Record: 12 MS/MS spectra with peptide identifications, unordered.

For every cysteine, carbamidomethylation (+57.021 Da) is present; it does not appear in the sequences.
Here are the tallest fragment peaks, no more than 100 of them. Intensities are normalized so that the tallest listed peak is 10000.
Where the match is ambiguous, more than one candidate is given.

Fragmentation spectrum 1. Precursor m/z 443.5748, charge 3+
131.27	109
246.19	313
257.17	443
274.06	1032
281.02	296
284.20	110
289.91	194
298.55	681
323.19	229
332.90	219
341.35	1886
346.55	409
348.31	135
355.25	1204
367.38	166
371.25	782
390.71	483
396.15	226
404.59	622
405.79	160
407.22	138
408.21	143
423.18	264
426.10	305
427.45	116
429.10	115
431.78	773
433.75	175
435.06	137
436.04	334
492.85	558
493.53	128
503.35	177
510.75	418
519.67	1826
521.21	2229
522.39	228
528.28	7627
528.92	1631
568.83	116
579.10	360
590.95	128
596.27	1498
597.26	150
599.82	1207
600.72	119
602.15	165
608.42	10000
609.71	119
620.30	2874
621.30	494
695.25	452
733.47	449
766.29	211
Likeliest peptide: ICANHLVATTTK
P(correct): 0.99
Matched intensity: 70%; Protein: Os03g0292800 protein (LOC_Os03g18180, Q10MW8); Taxon: Oryza sativa
Fragment assignments:
b(2): 274.06
b(5)²⁺: 298.55
b(6)²⁺: 355.25
b(7)²⁺: 404.59
y(9)²⁺: 492.85
y(10)-NH3²⁺ or y(10)-H2O²⁺: 519.67
y(5): 521.21
y(5) iso1: 522.39
y(10)²⁺: 528.28
b(5)-NH3: 579.10
b(5): 596.27
b(5) iso1: 597.26
y(11)²⁺: 608.42
y(6): 620.30
y(6) iso1: 621.30
y(7): 733.47

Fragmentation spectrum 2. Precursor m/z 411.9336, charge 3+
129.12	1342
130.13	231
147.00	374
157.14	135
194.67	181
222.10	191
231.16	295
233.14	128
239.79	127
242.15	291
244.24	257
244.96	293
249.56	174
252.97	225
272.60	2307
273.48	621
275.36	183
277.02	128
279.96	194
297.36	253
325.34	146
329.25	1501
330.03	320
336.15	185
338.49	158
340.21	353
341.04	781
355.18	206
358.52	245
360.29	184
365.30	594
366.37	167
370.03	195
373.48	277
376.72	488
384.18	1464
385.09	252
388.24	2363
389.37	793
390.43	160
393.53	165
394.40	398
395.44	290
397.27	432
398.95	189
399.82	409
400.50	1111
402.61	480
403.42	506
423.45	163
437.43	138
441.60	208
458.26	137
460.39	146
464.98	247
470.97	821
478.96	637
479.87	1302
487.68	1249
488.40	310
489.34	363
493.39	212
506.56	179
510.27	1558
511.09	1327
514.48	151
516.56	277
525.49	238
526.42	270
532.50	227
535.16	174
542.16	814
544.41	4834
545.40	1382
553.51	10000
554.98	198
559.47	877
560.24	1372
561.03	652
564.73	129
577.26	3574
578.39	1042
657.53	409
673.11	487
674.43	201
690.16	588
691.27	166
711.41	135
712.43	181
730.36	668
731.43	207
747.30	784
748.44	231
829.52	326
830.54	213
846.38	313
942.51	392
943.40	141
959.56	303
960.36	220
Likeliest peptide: KFETALGVLKK
P(correct): 0.99
Matched intensity: 52%; Protein: ATP synthase (Os02g0131300, A3A2T4); Taxon: Oryza sativa
Fragment assignments:
y(1)-H2O: 129.12
y(1): 147.00
y(5)²⁺: 272.60
y(6)²⁺: 329.25
y(3): 388.24
y(3) iso1: 389.37
y(9)²⁺: 479.87
y(5) or b(10)²⁺: 544.41
y(10)²⁺: 553.51
b(5)-NH3: 560.24
b(5): 577.26
b(5) iso1: 578.39
y(6): 657.53
b(7): 747.30
b(7) iso1: 748.44
y(8): 829.52
y(8) iso1: 830.54
b(8): 846.38
b(9): 959.56

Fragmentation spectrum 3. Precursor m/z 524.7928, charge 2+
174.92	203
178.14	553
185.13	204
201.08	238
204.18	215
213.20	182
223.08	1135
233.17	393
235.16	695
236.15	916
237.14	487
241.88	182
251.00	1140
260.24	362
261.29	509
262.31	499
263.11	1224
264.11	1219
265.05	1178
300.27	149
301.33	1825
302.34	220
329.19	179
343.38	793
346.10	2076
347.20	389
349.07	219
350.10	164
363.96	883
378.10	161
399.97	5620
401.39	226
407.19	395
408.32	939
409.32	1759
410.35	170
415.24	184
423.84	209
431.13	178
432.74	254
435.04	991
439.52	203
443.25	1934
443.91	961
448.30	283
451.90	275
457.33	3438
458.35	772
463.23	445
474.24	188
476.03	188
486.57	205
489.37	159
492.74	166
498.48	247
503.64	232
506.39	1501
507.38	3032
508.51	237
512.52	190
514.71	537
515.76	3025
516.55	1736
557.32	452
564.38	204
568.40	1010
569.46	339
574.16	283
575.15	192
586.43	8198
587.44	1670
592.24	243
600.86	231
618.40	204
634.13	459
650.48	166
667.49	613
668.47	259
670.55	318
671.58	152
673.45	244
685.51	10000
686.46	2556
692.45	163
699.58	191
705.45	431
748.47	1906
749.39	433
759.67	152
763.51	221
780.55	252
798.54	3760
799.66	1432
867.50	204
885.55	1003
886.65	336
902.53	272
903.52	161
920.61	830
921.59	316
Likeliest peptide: YSIVERPGK
P(correct): 0.99
Matched intensity: 59%; Protein: Cullin-associated NEDD8-dissociated protein 1 (Os02g0167700, B9F386); Taxon: Oryza sativa
Fragment assignments:
y(2): 204.18
a(2): 223.08
b(2)-H2O: 233.17
y(3): 301.33
b(3)-H2O: 346.10
y(7)²⁺: 399.97
y(4): 457.33
y(4) iso1: 458.35
b(4): 463.23
precursor-H2O²⁺: 515.76
a(5): 564.38
y(5)-H2O: 568.40
y(5): 586.43
y(5) iso1: 587.44
y(6)-H2O: 667.49
y(6): 685.51
y(6) iso1: 686.46
b(6): 748.47
b(6) iso1: 749.39
y(7)-H2O: 780.55
y(7): 798.54
y(7) iso1: 799.66
y(8)-H2O: 867.50
y(8): 885.55
y(8) iso1: 886.65
b(8): 902.53
b(8) iso1: 903.52

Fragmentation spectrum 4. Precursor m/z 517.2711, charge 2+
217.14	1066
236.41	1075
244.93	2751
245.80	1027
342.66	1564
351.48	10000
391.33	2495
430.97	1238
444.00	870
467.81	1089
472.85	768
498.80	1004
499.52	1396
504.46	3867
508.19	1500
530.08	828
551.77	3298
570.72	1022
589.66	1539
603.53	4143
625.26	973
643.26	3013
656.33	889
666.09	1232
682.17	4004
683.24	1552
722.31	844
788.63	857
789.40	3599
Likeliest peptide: DEWVLPFK
P(correct): 0.99
Matched intensity: 44%
Fragment assignments:
a(2): 217.14
b(2): 244.93
y(3): 391.33
b(3): 430.97
y(4): 504.46
precursor-H2O²⁺: 508.19
b(4): 530.08
y(5): 603.53
b(5)-H2O: 625.26
b(5): 643.26
b(6)-H2O: 722.31
y(6): 789.40

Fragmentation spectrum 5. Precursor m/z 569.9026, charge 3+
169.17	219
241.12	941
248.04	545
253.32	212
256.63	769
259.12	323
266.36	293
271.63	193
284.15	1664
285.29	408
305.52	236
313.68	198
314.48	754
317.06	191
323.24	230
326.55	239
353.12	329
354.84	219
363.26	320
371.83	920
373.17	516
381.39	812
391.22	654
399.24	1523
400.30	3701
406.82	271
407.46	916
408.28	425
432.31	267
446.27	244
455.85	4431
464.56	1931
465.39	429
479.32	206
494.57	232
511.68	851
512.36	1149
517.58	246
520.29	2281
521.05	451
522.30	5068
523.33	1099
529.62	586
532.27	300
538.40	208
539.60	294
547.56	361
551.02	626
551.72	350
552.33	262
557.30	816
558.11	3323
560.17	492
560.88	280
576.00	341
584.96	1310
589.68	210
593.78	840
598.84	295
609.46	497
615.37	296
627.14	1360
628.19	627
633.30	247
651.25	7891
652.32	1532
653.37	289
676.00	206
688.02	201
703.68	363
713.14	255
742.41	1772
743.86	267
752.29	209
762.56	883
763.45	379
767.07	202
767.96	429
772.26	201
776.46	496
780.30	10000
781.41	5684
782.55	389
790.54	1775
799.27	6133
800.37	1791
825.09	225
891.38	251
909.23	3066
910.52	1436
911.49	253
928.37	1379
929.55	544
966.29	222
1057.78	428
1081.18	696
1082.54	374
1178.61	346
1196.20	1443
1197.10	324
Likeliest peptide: RSYDEEEGDDIDHK
P(correct): 0.99
Matched intensity: 57%
Fragment assignments:
y(2): 284.15
y(6)²⁺: 371.83
y(3): 399.24
y(7)²⁺: 400.30
y(8)²⁺: 464.56
y(4): 512.36
y(9)-H2O²⁺: 520.29
b(4): 522.30
b(4) iso1: 523.33
y(10)-H2O²⁺: 584.96
y(10)²⁺: 593.78
b(10)²⁺: 598.84
y(5): 627.14
y(5) iso1: 628.19
b(5) or y(11)²⁺: 651.25
y(6): 742.41
y(13)²⁺: 776.46
b(6): 780.30
y(7): 799.27
y(7) iso1: 800.37
b(7): 909.23
y(8): 928.37
y(8) iso1: 929.55
b(8): 966.29
b(10): 1196.20
b(10) iso1: 1197.10

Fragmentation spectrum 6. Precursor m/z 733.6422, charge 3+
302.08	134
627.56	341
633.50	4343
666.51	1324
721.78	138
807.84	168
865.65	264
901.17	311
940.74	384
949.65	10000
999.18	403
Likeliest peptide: SDVPADANEHCPGTQSEEAGK
P(correct): 0.90
Matched intensity: 94%; Protein: Cytosolic Fe-S cluster assembly factor NBP35 (NBP35, Q6K5H0); Taxon: Oryza sativa
Fragment assignments:
b(3): 302.08
y(18)³⁺: 633.50
y(19)³⁺: 666.51
y(16)²⁺: 865.65
y(17)²⁺: 901.17
y(18)²⁺: 949.65
y(19)²⁺: 999.18

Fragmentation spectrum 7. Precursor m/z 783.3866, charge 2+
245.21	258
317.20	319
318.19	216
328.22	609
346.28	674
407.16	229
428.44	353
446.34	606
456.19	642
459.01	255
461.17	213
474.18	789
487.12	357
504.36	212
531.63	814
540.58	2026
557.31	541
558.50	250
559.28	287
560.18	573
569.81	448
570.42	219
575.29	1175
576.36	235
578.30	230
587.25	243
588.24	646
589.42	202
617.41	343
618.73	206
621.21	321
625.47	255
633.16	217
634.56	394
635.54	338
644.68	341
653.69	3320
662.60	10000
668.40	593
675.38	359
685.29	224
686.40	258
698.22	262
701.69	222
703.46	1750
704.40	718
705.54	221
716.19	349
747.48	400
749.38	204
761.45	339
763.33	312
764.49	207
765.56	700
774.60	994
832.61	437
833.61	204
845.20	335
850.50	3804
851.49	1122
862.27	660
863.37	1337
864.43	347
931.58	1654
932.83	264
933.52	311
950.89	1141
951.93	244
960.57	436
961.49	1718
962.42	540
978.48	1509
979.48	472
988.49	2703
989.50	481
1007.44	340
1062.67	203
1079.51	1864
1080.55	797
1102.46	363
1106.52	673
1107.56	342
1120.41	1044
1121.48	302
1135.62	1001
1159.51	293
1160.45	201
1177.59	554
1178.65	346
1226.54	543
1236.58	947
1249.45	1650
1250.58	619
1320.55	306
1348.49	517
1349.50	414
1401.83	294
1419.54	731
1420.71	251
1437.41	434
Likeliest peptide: [Gln->pyro-Glu]-QMPFTQFKEEVAK
P(correct): 0.99
Matched intensity: 63%
Fragment assignments:
y(3): 317.20
y(4): 446.34
b(4): 487.12
y(9)²⁺: 540.58
y(5)-H2O: 557.31
y(5)-H2O iso1: 558.50
a(5): 560.18
y(5): 575.29
y(5) iso1: 576.36
b(5): 588.24
b(5) iso1: 589.42
y(11)-H2O²⁺: 653.69
y(11)²⁺: 662.60
y(6)-H2O: 685.29
y(6)-NH3: 686.40
b(6)-H2O: 698.22
y(6): 703.46
y(6) iso1: 704.40
b(6): 716.19
precursor-H2O²⁺: 774.60
y(7): 850.50
y(7) iso1: 851.49
b(7): 863.37
b(7) iso1: 864.43
y(8)-H2O: 960.57
y(8)-NH3: 961.49
y(8)-NH3 iso1: 962.42
y(8): 978.48
y(8) iso1: 979.48
y(9): 1079.51
y(9) iso1: 1080.55
b(9)-H2O: 1102.46
b(9): 1120.41
b(9) iso1: 1121.48
y(10): 1226.54
b(10): 1249.45
b(10) iso1: 1250.58
b(11): 1348.49
b(11) iso1: 1349.50
b(12): 1419.54
b(12) iso1: 1420.71

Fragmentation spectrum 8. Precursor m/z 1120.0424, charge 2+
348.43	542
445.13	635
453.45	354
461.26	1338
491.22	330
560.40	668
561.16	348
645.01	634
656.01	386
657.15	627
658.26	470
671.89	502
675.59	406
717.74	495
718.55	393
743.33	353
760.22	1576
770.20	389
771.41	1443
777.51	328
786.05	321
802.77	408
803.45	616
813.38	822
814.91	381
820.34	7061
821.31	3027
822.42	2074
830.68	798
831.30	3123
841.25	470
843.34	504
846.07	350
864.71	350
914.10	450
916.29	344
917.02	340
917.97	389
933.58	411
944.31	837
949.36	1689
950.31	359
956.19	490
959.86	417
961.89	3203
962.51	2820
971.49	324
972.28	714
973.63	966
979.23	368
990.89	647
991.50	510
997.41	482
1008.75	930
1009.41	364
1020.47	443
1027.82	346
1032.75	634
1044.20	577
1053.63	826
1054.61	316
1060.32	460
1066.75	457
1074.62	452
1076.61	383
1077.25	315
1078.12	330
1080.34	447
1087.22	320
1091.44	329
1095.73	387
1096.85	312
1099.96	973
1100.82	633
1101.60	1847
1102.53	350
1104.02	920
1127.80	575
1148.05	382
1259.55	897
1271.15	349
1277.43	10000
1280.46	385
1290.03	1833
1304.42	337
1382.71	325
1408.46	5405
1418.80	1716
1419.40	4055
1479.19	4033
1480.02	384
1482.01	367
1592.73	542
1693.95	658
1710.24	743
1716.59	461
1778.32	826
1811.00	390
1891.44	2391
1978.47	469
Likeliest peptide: DIAEFALAMCPAEPYVLSGGK
P(correct): 0.99
Matched intensity: 45%
Fragment assignments:
y(5): 461.26
b(7): 760.22
b(8)-H2O: 813.38
y(8): 820.34
y(8) iso1: 821.31
b(8): 831.30
b(9)-H2O: 944.31
y(9): 949.36
y(9) iso1: 950.31
b(9): 962.51
y(10): 1020.47
y(20)-H2O²⁺: 1053.63
y(12)-H2O: 1259.55
y(12): 1277.43
y(13): 1408.46
b(13): 1419.40
y(15): 1592.73

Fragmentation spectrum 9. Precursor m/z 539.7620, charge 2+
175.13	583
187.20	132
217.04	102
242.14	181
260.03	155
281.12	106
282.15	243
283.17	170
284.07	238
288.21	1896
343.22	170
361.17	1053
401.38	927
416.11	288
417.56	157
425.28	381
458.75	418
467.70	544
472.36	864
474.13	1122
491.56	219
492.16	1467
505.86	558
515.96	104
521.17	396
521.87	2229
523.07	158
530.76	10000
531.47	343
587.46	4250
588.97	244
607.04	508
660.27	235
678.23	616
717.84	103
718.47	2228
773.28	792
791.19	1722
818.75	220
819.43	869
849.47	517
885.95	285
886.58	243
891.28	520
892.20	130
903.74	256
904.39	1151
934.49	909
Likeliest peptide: GSDTMDALLR
P(correct): 0.99
Matched intensity: 77%
Fragment assignments:
y(1): 175.13
y(2): 288.21
b(4): 361.17
y(3): 401.38
y(8)-H2O²⁺: 458.75
y(8)²⁺: 467.70
y(4): 472.36
b(5)-H2O: 474.13
b(5): 492.16
precursor-H2O²⁺: 530.76
y(5): 587.46
b(7)-H2O: 660.27
b(7): 678.23
y(6): 718.47
b(8)-H2O: 773.28
b(8): 791.19
y(7): 819.43
b(9): 904.39
y(8): 934.49

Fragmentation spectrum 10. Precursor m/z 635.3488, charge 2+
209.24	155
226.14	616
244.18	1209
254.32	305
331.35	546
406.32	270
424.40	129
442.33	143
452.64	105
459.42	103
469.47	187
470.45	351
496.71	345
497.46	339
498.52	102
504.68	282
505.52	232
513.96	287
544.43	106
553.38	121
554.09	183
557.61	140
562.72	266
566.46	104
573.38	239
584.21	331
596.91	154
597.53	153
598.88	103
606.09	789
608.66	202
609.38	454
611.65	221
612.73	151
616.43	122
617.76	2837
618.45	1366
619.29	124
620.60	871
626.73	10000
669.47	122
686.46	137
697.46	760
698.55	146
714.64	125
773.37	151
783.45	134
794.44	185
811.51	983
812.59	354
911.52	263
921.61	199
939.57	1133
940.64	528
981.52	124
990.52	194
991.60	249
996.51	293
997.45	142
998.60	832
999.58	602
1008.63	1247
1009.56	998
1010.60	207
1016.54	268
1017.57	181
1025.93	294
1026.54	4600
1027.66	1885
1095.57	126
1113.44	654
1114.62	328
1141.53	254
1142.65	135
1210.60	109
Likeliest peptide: RPGSVSLNQSPK
P(correct): 0.99
Matched intensity: 59%
Fragment assignments:
y(2): 244.18
b(2): 254.32
y(3): 331.35
b(8)²⁺: 406.32
y(5): 573.38
precursor-H2O²⁺: 626.73
b(7): 697.46
b(7) iso1: 698.55
b(8): 811.51
b(8) iso1: 812.59
a(9): 911.52
b(9): 939.57
b(9) iso1: 940.64
y(10)-H2O or a(10): 998.60
b(10)-H2O: 1008.63
y(10): 1016.54
y(10) iso1: 1017.57
b(10): 1026.54
b(10) iso1: 1027.66

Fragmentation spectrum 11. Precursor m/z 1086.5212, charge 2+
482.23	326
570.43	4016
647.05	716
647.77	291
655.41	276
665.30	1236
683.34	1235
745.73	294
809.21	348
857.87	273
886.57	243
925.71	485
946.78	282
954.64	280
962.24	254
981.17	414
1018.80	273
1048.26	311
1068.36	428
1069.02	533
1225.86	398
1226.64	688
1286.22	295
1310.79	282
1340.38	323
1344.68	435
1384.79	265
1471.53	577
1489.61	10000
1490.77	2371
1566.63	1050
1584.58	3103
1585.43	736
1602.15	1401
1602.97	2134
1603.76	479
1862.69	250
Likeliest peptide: FTFSSLPCGSYELLPYYK
P(correct): 0.90
Matched intensity: 53%; Protein: Carbohydrate-binding-like fold (OsJ_01438, A2ZS73); Taxon: Oryza sativa
Fragment assignments:
y(4) or b(5): 570.43
a(6): 655.41
b(6)-H2O or y(5)-H2O: 665.30
b(6) or y(5): 683.34
y(12)²⁺: 745.73
y(7): 925.71
y(12) or b(13): 1489.61
y(13) or b(14): 1602.97

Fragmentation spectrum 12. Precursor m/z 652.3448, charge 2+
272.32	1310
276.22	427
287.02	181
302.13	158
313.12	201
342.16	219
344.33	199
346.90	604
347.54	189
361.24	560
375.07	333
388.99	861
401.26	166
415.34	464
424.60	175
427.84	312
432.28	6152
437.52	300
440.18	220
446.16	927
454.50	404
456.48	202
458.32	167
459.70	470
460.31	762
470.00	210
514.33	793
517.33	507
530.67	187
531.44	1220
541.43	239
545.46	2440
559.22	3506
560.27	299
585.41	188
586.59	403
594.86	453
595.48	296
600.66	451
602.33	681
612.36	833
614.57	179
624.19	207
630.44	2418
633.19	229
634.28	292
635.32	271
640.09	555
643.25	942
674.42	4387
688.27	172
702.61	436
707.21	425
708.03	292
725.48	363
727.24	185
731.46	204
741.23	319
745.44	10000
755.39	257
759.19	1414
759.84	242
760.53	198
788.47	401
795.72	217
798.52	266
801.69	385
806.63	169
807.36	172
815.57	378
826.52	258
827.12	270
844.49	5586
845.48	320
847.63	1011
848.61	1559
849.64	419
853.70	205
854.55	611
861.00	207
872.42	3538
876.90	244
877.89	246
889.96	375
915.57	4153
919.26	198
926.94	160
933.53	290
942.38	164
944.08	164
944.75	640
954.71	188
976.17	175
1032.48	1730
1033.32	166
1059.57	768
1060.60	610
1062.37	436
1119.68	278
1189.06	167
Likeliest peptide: LAGFAVAEICPR
P(correct): 0.99
Matched intensity: 68%
Fragment assignments:
y(2): 272.32
a(4): 361.24
b(4): 388.99
y(3): 432.28
b(5): 460.31
a(6): 531.44
b(6)-H2O: 541.43
y(4): 545.46
b(6): 559.22
b(6) iso1: 560.27
b(7)-H2O: 612.36
b(7): 630.44
precursor-H2O²⁺: 643.25
y(5): 674.42
y(6): 745.44
b(8): 759.19
y(7)-H2O: 826.52
y(7): 844.49
y(7) iso1: 845.48
b(9)-H2O: 854.55
b(9): 872.42
y(8): 915.57
b(10): 1032.48
b(10) iso1: 1033.32
y(10): 1119.68

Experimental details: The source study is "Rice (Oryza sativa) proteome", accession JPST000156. The sample was obtained from Oryza sativa. Proteins were subjected to digestion with trypsin. Run on LTQ Orbitrap. Fragment m/z values are accurate only to about 0.5.